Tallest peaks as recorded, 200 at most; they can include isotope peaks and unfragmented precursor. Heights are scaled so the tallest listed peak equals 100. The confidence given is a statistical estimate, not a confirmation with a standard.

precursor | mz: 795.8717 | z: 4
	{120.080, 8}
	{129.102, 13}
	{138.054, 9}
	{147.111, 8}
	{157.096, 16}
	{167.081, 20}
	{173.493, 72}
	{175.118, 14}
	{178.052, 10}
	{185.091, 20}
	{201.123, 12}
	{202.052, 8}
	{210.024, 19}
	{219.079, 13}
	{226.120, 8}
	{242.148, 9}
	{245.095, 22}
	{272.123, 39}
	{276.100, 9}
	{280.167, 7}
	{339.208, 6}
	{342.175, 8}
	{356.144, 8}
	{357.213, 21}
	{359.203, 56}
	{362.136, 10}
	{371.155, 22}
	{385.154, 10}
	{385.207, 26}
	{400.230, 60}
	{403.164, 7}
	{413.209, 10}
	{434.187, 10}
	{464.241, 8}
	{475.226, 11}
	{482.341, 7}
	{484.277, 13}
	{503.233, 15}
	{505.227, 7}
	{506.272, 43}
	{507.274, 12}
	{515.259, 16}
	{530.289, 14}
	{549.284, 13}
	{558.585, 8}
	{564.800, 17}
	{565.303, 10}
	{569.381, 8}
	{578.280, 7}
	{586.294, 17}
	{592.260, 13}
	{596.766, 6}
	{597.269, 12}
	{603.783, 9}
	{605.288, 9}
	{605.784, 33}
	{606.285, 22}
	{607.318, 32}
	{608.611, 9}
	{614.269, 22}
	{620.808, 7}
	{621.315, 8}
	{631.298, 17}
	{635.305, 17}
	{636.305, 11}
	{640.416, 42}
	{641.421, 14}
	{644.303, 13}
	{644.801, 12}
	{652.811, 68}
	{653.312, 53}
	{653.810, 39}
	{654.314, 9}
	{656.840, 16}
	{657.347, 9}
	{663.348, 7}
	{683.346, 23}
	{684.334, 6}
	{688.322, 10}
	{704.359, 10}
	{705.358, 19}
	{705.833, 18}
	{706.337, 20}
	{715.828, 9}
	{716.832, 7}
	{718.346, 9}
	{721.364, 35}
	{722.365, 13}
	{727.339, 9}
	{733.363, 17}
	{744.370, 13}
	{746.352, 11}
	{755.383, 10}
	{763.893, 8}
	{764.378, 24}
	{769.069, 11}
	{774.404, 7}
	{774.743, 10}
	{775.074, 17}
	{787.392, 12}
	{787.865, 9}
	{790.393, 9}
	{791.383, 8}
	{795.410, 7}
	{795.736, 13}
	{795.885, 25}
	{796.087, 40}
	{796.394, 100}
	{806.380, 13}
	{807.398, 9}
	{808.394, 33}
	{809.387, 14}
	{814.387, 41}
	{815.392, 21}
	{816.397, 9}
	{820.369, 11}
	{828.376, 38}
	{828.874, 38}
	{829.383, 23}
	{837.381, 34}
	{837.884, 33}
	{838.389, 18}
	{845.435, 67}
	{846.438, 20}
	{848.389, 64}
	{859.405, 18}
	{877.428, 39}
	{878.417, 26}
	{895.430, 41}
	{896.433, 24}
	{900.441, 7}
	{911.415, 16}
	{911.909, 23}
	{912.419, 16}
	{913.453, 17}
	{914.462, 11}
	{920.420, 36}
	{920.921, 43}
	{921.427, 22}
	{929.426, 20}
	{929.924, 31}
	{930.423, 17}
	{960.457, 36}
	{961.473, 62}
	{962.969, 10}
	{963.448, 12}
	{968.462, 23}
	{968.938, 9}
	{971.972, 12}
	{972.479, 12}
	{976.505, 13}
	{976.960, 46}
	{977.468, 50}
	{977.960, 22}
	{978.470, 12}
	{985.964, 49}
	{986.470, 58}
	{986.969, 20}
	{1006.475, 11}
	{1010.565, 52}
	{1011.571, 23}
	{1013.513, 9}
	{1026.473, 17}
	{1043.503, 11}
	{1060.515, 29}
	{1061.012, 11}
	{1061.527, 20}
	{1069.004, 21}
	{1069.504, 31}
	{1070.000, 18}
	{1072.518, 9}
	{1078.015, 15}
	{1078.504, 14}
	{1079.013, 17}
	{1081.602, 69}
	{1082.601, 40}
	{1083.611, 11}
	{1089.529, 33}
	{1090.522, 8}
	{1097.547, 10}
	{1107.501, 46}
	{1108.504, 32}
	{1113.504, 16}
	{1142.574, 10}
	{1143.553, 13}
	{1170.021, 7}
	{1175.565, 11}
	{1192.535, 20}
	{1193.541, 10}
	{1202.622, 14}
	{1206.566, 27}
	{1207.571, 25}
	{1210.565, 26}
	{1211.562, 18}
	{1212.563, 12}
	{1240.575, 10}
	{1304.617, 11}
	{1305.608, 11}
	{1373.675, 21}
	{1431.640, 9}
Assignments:
120.080: imm. F
175.118: y1
342.175: y3-NH3
359.203: y3
385.207: internal SLPS
403.164: internal PSMS
505.227: y9-NH3^2+
506.272: y4
507.274: y4 13C
558.585: b14^3+
596.766: y11-H2O^2+
597.269: y11-NH3^2+
605.784: y11^2+
606.285: y11^2+ 13C
607.318: y5
705.833: y13^2+
706.337: y13^2+ 13C
715.828: b12-H2O^2+
721.364: y6
722.365: y6 13C
790.393: y7-H2O
791.383: prec-H2O^4+
808.394: y7
809.387: y15-H2O^2+
828.376: b14-H2O^2+
828.874: b14-H2O^2+ 13C
829.383: b14-H2O^2+ 13C2
837.381: b14^2+
837.884: b14^2+ 13C
838.389: b14^2+ 13C2
877.428: y8-H2O
878.417: y8-NH3
895.430: y8
896.433: y8 13C
920.420: b16-H2O^2+
920.921: b16-H2O^2+ 13C
921.427: b16-H2O^2+ 13C2
929.426: b16^2+
929.924: b16^2+ 13C
930.423: b16^2+ 13C2
962.969: y18-H2O^2+
971.972: y18^2+
972.479: y18^2+ 13C
976.960: b17-H2O^2+
977.468: b17-H2O^2+ 13C
985.964: b17^2+
986.470: b17^2+ 13C
986.969: b17^2+ 13C2
1026.473: y9
1069.004: b19-H2O^2+
1069.504: b19-NH3^2+
1070.000: b19-NH3^2+ 13C
1078.015: b19^2+
1113.504: y10
1192.535: y11-H2O
1193.541: y11-H2O 13C
1210.565: y11
1211.562: y11 13C
1212.563: y11 13C2
1305.608: y12-H2O
1431.640: b12-NH3
Peptide matches:
1. ENDEDDVHQRPLPQPSLPSMSSNTFPSR (confident)
Modifications: none
Calculated monoisotopic mass: 3179.4578 Da
Intensity explained: 35%
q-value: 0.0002
Order taken from the database: E1-R10, P11-Q14, P26-S27

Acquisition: The material is from Mus musculus. Cleaved with trypsin. For these measurements the instrument was Orbitrap Fusion Lumos and fragmentation was done by HCD.